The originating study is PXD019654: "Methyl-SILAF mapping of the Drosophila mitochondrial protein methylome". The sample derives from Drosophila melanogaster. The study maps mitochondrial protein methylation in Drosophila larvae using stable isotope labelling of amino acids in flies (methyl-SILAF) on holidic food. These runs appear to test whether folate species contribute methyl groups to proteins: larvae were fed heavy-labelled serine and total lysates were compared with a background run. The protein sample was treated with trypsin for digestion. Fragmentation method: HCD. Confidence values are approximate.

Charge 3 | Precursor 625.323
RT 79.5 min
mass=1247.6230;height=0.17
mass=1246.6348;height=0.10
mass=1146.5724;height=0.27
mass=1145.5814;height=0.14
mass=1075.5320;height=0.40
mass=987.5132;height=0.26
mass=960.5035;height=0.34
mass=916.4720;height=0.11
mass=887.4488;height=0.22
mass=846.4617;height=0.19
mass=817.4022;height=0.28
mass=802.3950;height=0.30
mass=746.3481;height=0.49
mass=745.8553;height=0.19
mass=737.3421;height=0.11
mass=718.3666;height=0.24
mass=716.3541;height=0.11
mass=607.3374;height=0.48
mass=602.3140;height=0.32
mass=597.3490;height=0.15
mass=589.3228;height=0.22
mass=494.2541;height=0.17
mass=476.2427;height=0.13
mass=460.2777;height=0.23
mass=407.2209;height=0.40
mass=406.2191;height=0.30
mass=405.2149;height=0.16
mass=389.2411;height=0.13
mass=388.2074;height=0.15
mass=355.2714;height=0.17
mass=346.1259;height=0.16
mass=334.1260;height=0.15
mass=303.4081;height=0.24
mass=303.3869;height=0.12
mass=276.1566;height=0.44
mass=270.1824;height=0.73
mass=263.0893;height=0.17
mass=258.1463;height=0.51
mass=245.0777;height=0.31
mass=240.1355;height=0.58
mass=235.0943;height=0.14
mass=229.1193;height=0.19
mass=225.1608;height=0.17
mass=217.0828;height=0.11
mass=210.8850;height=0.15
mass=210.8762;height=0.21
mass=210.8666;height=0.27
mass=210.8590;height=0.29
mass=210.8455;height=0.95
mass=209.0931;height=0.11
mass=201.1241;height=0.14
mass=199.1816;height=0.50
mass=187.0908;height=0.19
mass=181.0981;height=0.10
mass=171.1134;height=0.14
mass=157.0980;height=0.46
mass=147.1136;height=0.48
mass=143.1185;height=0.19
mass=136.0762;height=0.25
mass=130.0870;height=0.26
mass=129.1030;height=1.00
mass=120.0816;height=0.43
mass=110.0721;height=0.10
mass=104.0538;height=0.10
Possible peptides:
1. VGLIDETAN(deam)NKEEAIEK - moderate, 70%
2. VGLIDETANNKEEAIEK selected as M+1 - very weak, 20%
Source protein: Enoyl-CoA delta isomerase 1, mitochondrial (Dmel\CG4598, Q9VL68)
Observed mass: 1872.947 Da
Peak identities, taking the likeliest candidate:
* 129.1030 = a2
* 130.0870 = y1-NH3
* 147.1136 = y1
* 157.0980 = b2
* 258.1463 = y2-H2O
* 270.1824 = b3
* 276.1566 = y2
* 346.1259 = internal DET
* 389.2411 = y3
* 460.2777 = y4
* 589.3228 = y5
* 718.3666 = y6
* 737.3421 = y13-H2O++
* 746.3481 = y13++
* 846.4617 = y7
* 960.5035 = y8
* 1075.5320 = y9
* 1146.5724 = y10
* 1247.6230 = y11